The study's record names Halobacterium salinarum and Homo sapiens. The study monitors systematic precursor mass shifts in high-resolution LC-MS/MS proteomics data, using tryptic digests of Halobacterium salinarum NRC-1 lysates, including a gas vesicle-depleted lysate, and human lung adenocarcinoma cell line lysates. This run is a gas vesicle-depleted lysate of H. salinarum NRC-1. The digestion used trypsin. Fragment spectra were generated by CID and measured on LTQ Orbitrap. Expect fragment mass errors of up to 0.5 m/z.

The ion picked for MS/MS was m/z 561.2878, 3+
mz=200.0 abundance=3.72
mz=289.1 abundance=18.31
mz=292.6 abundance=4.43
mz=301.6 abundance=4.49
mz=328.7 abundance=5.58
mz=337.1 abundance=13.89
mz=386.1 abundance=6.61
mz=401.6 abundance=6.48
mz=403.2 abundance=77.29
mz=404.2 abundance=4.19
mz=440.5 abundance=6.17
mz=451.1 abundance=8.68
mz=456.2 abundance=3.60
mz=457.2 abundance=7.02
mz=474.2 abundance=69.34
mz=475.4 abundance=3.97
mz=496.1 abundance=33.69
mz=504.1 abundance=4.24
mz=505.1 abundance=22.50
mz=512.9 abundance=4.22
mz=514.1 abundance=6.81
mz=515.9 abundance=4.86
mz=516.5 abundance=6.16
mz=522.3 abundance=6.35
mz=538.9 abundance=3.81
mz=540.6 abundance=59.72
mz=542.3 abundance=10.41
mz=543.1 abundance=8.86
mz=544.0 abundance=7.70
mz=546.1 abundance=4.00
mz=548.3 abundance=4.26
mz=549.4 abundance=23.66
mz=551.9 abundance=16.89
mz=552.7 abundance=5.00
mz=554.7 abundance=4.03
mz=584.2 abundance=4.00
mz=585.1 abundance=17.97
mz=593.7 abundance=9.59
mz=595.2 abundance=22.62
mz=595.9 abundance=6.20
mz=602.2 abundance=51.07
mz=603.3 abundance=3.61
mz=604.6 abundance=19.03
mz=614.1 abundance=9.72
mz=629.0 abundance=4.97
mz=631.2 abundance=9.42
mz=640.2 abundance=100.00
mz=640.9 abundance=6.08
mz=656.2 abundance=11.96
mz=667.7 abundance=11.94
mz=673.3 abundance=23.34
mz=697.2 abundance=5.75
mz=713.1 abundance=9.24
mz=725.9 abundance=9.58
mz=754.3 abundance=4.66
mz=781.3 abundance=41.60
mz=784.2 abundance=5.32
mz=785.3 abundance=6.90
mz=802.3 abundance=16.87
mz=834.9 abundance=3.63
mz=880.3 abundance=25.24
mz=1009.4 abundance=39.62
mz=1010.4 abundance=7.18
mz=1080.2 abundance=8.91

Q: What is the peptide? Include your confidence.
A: VPEAVVGEVEAQANGGR
Reliability: almost certain, 99%
Next best: none close

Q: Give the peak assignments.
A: y3+ at 289.1, y4+ at 403.2, y5+ at 474.2, y6+ at 602.2, y6++ at 301.6, y7+ at 673.3, y7++ at 337.1, y8+ at 802.3, y8++ at 401.6, y9++ at 451.1, y10++ at 515.9, y12++ at 593.7, b5+ at 496.1, b6+ at 595.2, b8+ at 781.3, b9+ at 880.3, b10+ at 1009.4, b10++ at 505.1, b11++ at 540.6, b12++ at 604.6, b13++ at 640.2, b14++ at 697.2, b15++ at 725.9, b16++ at 754.3, y4-NH3+ at 386.1, y5-H2O+ at 456.2, y5-NH3+ at 457.2, y6-H2O+ at 584.2, y7-NH3+ at 656.2, y8-H2O+ at 784.2, y8-NH3+ at 785.3, b13-H2O++ at 631.2, y6-NH3+ or y12-NH3++ at 585.1, y4+ isotope at 404.2, y5+ isotope at 475.4, y6+ isotope at 603.3, b10+ isotope at 1010.4

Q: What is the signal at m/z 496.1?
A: For m/z 496.1, the assignment is b5+: the first 5 residues (VPEAV), charge 1+.